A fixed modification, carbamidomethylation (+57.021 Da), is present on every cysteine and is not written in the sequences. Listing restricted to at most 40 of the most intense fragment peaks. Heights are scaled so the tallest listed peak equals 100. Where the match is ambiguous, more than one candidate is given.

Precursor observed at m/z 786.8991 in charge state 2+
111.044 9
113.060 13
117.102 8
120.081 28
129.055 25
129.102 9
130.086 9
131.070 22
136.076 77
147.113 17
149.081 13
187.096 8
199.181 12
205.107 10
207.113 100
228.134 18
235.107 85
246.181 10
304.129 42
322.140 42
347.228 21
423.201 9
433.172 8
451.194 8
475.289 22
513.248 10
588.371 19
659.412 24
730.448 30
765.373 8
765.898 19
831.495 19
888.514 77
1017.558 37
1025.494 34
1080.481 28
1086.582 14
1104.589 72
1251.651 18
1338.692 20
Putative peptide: YASFSEGTAALQTVK, firm
PTMs: none | Error: +0.3 ppm | Intensity explained: 76% | Bonds covered: 13 of 14 | From protein: Multimerin-2 (MMRN2, Q9H8L6) | Residues: 829-843 | Neutral mass: 1571.784 Da | Order not fixed by the main ion series: Y1-A2
Explained peaks:
111.044 9 none
113.060 13 none
117.102 8 none
120.081 28 F immonium
129.055 25 none
129.102 9 y1-H2O
130.086 9 y1-NH3
131.070 22 none
136.076 77 Y immonium
147.113 17 y1
149.081 13 none
187.096 8 none
199.181 12 none
205.107 10 none
207.113 100 a2
228.134 18 none
235.107 85 b2
246.181 10 y2
304.129 42 b3-H2O
322.140 42 b3
347.228 21 y3
423.201 9 none
433.172 8 none
451.194 8 b4-H2O
475.289 22 y4
513.248 10 none
588.371 19 y5
659.412 24 y6
730.448 30 y7
765.373 8 none
765.898 19 none
831.495 19 y8
888.514 77 y9
1017.558 37 y10
1025.494 34 none
1080.481 28 none
1086.582 14 y11-H2O
1104.589 72 y11
1251.651 18 y12
1338.692 20 y13

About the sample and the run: The sample was sourced from Homo sapiens. Sample conditions: material: high density lipoprotein (HDL) particles; clinical group: healthy control; fraction: SCX salt step 10 mM; method: 2D SCX/RP LC-MS/MS, Q Exactive. Precursor fragmentation: HCD.